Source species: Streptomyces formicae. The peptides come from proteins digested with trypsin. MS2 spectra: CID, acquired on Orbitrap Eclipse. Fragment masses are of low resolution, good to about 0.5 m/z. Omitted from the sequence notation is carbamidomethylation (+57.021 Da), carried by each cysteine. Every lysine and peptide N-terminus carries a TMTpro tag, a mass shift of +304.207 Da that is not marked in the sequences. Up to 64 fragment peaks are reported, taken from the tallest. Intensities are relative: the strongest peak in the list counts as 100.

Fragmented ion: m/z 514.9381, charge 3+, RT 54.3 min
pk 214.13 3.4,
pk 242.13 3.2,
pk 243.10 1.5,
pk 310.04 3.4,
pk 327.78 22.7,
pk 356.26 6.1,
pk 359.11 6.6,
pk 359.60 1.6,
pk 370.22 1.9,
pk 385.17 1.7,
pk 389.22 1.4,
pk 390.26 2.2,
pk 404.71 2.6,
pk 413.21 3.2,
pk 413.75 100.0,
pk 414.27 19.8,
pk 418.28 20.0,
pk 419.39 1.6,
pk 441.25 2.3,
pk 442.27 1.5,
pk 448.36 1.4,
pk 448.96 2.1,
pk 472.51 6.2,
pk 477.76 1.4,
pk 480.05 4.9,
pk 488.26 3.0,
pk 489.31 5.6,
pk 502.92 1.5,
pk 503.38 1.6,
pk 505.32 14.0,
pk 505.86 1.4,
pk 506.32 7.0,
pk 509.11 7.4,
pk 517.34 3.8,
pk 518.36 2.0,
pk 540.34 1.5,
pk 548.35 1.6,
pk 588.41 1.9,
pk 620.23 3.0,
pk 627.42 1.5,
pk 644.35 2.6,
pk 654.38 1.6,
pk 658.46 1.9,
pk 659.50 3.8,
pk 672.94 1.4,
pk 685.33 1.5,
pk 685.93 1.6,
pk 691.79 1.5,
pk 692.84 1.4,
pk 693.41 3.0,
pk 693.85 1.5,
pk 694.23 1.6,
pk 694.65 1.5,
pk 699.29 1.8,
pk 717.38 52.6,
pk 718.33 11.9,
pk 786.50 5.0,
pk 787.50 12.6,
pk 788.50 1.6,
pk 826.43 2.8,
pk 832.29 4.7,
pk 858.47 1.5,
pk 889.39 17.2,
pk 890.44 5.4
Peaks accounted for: 327.78 = b3++, 356.26 = b4++, 359.11 = y6++, 390.26 = a1+, 404.71 = b5-H2O++, 413.75 = b5++, 418.28 = b1+, 419.39 = b1+ isotope, 488.26 = y4-NH3+, 489.31 = a2+, 505.32 = y4+, 517.34 = b2+, 620.23 = y5+, 693.41 = b4-H2O+, 717.38 = y6+, 718.33 = y6+ isotope, 826.43 = b5+, 832.29 = y7+, 889.39 = y8+, 890.44 = y8+ isotope
Candidate: IVHGDPDGWSR
Confidence in the match: near certain, 99%
Competing matches: n/a
Elemental formula: C62[13C]7H104N18[15N]2O20 | Error: +0.9 ppm | Bond coverage: 7 of 10